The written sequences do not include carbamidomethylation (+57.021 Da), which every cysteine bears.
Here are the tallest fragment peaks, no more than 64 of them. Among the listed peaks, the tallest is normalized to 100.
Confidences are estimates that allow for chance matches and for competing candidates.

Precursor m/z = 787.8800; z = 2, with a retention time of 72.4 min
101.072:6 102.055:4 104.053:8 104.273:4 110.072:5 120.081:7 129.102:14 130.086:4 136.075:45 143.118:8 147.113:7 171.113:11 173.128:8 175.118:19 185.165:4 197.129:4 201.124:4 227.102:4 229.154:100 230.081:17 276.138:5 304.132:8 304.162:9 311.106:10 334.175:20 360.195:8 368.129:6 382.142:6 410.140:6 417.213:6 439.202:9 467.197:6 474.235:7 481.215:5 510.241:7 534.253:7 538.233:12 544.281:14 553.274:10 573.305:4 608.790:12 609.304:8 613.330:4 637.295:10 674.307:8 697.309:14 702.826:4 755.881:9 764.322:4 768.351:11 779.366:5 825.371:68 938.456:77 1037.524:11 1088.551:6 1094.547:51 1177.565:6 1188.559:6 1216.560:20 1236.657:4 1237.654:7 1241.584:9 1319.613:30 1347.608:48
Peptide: VAYM(ox)GVLGAYTEER
Estimated confidence: 99%
Elemental formula: C69H107N17O23S
Theoretical neutral mass: 1573.7446 Da
Error: +0.5 ppm
Bonds covered: 11 of 13
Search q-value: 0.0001
Measured neutral mass: 1573.745 Da
Residues whose order the peaks leave open: V1-A2, T11-E12
Marked peaks: 175.12 y(1)+ +R | 304.16 y(2)+ +E | 534.25 y(4)+ +TE | 697.31 y(5)+ +Y | 768.35 y(6)+ +A | 825.37 y(7)+ +G | 938.46 y(8)+ +L | 1037.52 y(9)+ +V | 1094.55 y(10)+ +G | 1241.58 y(11)+ +M(ox) | 702.83 y(12)++ +Y | 171.11 b(2)+ +VA | 334.18 b(3)+ +Y | 481.22 b(4)+ +M(ox) | 538.23 b(5)+ +G | 637.30 b(6)+ +V | 417.21 b(4)-CH4SO+ | 474.24 b(5)-CH4SO+ | 573.31 b(6)-CH4SO+ | 143.12 a(2)+ | 510.24 a(5)+ | 609.30 a(6)+ | 755.88 prec-CH4SO++ | 779.37 prec-NH3++ | 304.13 M(ox)GV internal | 311.11 YM(ox) internal | 368.13 YM(ox)G internal | 382.14 AYM(ox) internal | 467.20 YM(ox)GV internal | 102.06 immonium E | 104.05 immonium M | 136.08 immonium Y

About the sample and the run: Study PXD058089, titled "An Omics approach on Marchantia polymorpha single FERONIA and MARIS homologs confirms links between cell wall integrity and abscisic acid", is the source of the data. Sample organism: Marchantia polymorpha. Recorded for this sample: run type: fraction series; material: thallus with rhizoids; pooled conditions: Tak-1, Tak-2, Mpfer-1, Mpmri-1; extract: strong cation exchange fractionation; fraction: SCX fraction 7. The peptides result from digestion with trypsin. Instrument: Q Exactive Plus, HCD.